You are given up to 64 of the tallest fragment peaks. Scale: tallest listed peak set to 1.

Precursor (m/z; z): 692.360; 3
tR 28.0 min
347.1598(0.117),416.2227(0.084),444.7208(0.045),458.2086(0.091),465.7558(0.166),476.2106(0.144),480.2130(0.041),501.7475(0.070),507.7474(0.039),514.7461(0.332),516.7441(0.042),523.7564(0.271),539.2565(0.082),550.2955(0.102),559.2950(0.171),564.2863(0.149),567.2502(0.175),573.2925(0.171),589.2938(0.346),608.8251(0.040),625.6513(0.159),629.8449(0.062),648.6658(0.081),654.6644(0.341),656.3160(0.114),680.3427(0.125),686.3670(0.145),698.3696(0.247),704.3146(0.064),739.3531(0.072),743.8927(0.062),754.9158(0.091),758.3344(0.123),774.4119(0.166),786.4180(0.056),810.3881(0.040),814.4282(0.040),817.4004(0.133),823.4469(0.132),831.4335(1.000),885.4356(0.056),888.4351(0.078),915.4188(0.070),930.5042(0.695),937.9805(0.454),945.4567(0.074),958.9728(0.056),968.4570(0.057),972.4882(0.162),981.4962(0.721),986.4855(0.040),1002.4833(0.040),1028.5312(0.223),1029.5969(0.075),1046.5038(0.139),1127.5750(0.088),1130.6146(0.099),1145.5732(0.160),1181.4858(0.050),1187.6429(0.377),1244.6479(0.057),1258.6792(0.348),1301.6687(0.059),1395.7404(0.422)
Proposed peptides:
1) LSGGDHIHAGTVVGK(+57.02)LEGDR - 90%
PTMs: carbamidomethylation on K15
Molecular formula: C87H143N29O30
Theoretical neutral mass: 2074.0556 Da
Share of listed intensity explained: 80%
Bond coverage: 14 of 19
Protein: Ribulose bisphosphate carboxylase large chain (rbcL, O03042)
Location: 320-339
Species: Arabidopsis thaliana
Order not shown by the fragments: G3-D5, E17-R20
Fragment assignments: y7^2+ (416.2227), b9^2+ (444.7208), y8^2+ (465.7558), y4 (476.2106), b11-H2O^2+ (514.7461), b11^2+ (523.7564), a6 (539.2565), b12-H2O^2+ (564.2863), b6 (567.2502), b12^2+ (573.2925), y5 (589.2938), y18^3+ (625.6513), y12^2+ (629.8449), y19^3+ (654.6644), b7 (680.3427), y13^2+ (698.3696), b15^2+ (743.8927), y14^2+ (754.9158), y6 (774.4119), b8 (817.4004), y15^2+ (823.4469), y7 (831.4335), b9 (888.4351), y8 (930.5042), y18^2+ (937.9805), b10 (945.4567), y19-H2O^2+ (972.4882), y19^2+ (981.4962), b11 (1046.5038), b12-H2O (1127.5750), y10 (1130.6146), b12 (1145.5732), y11 (1187.6429), b13 (1244.6479), y12 (1258.6792), b14 (1301.6687), y13 (1395.7404)

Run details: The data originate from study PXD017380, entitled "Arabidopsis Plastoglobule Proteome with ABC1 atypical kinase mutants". Taxonomy: Arabidopsis thaliana. Conditions of this sample: strain: Col-0; time: 2.5 weeks growth; medium: soil, 16 hour photoperiod. Proteins were subjected to digestion with trypsin. Instrument = Q Exactive.